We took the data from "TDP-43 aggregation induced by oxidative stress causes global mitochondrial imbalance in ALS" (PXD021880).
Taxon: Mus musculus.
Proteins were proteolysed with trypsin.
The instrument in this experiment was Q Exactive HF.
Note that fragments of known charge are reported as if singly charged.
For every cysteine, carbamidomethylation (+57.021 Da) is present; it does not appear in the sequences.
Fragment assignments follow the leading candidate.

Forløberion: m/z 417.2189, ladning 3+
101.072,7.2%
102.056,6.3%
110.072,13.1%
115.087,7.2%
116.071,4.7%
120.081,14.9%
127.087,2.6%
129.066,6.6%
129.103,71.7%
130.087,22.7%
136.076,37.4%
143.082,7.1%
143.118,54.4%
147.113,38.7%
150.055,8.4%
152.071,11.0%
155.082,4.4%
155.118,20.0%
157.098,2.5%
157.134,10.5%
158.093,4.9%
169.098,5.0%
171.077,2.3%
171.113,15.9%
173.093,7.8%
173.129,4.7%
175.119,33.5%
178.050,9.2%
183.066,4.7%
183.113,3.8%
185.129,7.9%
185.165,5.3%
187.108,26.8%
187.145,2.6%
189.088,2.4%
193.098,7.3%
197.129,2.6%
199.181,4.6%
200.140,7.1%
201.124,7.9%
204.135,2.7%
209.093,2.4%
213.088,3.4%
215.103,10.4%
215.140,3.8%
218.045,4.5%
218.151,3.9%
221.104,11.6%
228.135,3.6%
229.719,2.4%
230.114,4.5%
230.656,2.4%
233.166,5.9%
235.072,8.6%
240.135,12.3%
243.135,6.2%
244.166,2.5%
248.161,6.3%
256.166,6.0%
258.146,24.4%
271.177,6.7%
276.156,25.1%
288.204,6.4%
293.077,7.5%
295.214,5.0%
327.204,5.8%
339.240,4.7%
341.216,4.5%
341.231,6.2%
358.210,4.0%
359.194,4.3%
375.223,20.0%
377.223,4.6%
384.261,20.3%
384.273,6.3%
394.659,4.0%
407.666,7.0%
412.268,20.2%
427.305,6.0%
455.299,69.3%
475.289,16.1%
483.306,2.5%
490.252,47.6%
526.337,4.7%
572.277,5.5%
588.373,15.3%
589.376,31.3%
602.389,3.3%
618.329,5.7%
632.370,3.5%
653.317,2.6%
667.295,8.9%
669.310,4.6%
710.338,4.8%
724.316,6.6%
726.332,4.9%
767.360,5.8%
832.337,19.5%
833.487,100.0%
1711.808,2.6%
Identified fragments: nothing assigned
ID: unidentified